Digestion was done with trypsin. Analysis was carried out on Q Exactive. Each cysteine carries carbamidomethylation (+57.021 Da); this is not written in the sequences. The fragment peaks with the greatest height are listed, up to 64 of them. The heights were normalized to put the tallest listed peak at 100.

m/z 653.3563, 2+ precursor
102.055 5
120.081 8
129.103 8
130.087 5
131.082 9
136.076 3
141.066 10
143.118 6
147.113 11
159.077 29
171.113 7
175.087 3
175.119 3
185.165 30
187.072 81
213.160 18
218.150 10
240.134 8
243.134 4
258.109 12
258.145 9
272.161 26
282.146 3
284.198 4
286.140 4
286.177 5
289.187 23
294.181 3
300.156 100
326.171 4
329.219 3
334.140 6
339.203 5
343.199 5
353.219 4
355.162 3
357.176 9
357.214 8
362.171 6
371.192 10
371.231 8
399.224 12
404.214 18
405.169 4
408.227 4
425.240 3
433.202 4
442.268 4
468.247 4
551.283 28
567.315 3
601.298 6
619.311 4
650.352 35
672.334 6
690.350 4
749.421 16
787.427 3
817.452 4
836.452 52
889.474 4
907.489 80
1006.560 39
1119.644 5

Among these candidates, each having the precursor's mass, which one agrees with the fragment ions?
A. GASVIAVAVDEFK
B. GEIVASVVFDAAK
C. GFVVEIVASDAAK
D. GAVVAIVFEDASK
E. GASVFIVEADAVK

The answer is B. Match counts for b and y ions: 3 for A, 14 for B, 4 for C, 1 for D and 1 for E.

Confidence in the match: 0.99
Peaks accounted for: b3 (300.156) | b2 (187.072) | y9 (907.489) | y8 (836.452) | y10 (1006.560) | y6 (650.352) | int(IV-CO) (185.165) | a2 (159.077) | y5 (551.283) | a3 (272.161) | y3 (289.187) | y4 (404.214) | int(IV) (213.160) | y7 (749.421) | b4 (399.224) | int(DAA) (258.109) | y1 (147.113) | y2 (218.150) | int(VAS) (258.145) | y1-H2O (129.103) | int(VAS-H2O) (240.134) | int(VASV) (357.214) | a4 (371.231) | immonium F (120.081) | int(VA) (171.113) | int(VFD) (362.171) | int(VA-CO) (143.118) | int(FDA) (334.140) | y1-NH3 (130.087) | immonium E (102.055) | y11 (1119.644) | int(SVV) (286.177) | y9-H2O (889.474) | int(IVA) (284.198) | int(EI) (243.134) | b3-H2O (282.146)